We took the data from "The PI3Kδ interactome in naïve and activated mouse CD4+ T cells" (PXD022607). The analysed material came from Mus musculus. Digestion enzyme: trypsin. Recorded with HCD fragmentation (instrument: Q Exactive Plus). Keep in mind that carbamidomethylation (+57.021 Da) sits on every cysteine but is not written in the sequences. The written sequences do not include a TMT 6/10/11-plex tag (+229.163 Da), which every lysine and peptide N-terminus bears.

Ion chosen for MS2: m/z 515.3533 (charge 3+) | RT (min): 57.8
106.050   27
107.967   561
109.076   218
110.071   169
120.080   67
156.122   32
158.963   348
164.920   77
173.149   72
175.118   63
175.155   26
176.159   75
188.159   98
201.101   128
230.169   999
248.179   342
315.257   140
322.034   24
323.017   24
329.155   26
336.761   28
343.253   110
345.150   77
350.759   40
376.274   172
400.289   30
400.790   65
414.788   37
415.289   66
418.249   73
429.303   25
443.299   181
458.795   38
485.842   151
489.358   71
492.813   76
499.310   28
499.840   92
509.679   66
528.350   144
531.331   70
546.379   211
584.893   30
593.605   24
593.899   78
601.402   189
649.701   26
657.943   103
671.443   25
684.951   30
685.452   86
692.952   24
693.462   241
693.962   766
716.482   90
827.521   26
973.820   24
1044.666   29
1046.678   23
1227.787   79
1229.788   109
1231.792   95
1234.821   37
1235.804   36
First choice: IKQGLGLK
Estimated probability: 99%
Modifications: only the fixed ones
Intensity explained: 34%
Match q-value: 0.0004
Protein match: Argininosuccinate synthase (Ass1, P16460)
Position in protein: 309-316
Measured neutral mass: 1543.038 Da
Marked peaks: 230.169 is cleaved tag, 315.257 is a1, 343.253 is b1, 350.759 is b2²⁺, 376.274 is y1, 414.788 is b3²⁺, 443.299 is b4²⁺, 489.358 is y2, 499.840 is b5²⁺, 509.679 is p-NH3³⁺, 528.350 is b6²⁺, 546.379 is y3, 584.893 is b7²⁺, 601.402 is y7²⁺, 716.482 is y5, 827.521 is y6-NH3